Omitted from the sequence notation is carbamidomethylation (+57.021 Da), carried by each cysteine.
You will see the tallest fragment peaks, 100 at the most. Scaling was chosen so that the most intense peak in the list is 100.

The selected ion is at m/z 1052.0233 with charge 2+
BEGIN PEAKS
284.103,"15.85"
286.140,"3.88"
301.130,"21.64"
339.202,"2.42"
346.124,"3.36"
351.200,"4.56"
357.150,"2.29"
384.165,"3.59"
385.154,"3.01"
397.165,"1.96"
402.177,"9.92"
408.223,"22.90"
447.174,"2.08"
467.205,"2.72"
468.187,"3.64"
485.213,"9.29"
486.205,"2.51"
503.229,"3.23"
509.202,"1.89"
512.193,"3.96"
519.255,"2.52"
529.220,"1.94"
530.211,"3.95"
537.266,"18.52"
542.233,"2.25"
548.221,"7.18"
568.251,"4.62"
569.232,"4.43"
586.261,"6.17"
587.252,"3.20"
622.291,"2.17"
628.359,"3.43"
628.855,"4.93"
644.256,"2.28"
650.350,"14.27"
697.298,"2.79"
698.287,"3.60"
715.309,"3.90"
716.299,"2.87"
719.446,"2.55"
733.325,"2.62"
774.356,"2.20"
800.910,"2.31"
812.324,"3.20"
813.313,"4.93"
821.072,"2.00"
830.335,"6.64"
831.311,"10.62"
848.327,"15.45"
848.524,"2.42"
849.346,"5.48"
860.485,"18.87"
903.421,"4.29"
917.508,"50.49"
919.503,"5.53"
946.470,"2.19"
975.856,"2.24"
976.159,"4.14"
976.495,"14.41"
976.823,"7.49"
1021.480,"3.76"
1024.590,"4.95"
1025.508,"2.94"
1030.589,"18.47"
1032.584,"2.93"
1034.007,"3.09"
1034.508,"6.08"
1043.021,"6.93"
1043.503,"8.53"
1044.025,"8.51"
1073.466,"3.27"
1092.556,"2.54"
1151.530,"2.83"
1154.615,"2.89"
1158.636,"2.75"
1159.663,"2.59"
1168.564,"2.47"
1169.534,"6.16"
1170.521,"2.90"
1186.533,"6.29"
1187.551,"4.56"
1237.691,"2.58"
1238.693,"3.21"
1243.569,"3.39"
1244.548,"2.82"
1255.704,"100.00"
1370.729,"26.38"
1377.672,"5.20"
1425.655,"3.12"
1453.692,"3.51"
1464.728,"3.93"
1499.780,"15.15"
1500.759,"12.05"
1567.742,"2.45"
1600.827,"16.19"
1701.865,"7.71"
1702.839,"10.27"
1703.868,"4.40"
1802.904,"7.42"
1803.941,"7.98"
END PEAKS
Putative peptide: WNTTTEDPQLGPLLEGFGK, probability 99%
Modified residues: none
Molecular formula: C95H143N23O31
Precursor mass error: +0.0 ppm
Share of listed intensity explained: 65%
Cleavages seen: 14 of 18
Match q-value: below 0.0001
Marked peaks:
284.103  b2-NH3
301.130  b2
339.202  PQL internal
346.124  TED internal
351.200  y3
384.165  b3-H2O
385.154  b3-NH3
402.177  b3
408.223  y4
447.174  TTED internal
485.213  b4-H2O
486.205  b4-NH3
503.229  b4
519.255  y5-H2O
537.266  y5
586.261  b5-H2O
587.252  b5-NH3
628.359  y12++
628.855  y12++ iso1
650.350  y6
715.309  b6-H2O
800.910  y15++
830.335  b7-H2O
831.311  b7-NH3
860.485  y8
917.508  y9
1030.589  y10
1043.021  parent-H2O++
1043.503  parent-NH3++
1158.636  y11
1186.533  b10
1237.691  y12-H2O
1238.693  y12-H2O iso1
1243.569  b11
1255.704  y12
1370.729  y13
1453.692  b13
1499.780  y14
1600.827  y15
1701.865  y16
1802.904  y17

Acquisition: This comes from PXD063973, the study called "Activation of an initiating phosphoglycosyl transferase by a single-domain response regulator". Organism(s): Myxococcus xanthus DK 1622. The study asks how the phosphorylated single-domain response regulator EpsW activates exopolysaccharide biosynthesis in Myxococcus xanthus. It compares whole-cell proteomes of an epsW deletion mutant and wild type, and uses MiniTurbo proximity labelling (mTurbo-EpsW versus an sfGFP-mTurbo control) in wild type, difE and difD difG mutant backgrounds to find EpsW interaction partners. Sample conditions: strain: DK1622 background; material: cells. enzyme=trypsin. Data were collected with HCD fragmentation on Orbitrap Exploris 480.